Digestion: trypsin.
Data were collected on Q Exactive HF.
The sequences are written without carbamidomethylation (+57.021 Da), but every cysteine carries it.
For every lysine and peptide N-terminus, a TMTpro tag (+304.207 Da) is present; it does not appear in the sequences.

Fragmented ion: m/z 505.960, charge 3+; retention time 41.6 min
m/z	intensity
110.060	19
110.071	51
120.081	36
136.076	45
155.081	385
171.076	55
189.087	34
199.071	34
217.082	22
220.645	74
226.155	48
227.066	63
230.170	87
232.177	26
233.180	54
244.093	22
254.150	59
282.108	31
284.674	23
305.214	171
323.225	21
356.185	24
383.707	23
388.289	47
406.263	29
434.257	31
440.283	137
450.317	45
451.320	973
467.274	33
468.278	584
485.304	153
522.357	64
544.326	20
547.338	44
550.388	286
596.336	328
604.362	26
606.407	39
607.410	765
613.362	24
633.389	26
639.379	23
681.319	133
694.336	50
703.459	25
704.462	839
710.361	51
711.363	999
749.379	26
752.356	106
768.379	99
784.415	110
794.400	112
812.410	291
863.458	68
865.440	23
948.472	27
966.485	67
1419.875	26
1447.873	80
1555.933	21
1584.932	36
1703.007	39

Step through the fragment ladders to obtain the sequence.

The neutral mass of the precursor (m/z 505.960, 3+) is 1514.858 Da.

y ladder, starting at 19.018 for water plus a proton, read from the C-terminus:
y1 451.320: +432.302 = K(+304.21)
y2 550.388: +99.068 = V
y3 607.410: +57.022 = G
y4 704.462: +97.052 = P
Beyond the last y ion, up to the whole peptide (MH+): 811.40 = a stretch that the mass alone does not identify

b series read N-terminus first; origin at a proton (1.007):
b1 468.278: +467.271 = Y with the terminal +304.21
b2 596.336: +128.058 = Q
b3 711.363: +115.027 = D
b4 812.410: +101.047 = T
b6 966.485: +154.075 = possibly G + P
Last b -> MH+ - H2O (whole peptide): 531.37 = possibly K(+304.21) + V

The match is YQDTPGVK (calculated mass 1514.859 Da).

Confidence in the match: 0.99
Peak annotations: immonium Y at 136.076, int(PG) at 155.081, int(DT-CO) at 189.087, int(DT-H2O) at 199.071, int(DT) at 217.082, int(QD) at 244.093, int(PGV) at 254.150, intact tag at 305.214, a1 at 440.283, y1 at 451.320, b1 at 468.278, y2 at 550.388, b2 at 596.336, y3 at 607.410, b3-NH3 at 694.336, y4 at 704.462, b3 at 711.363, a4 at 784.415, b4-H2O at 794.400, b4 at 812.410, b6-H2O at 948.472, b6 at 966.485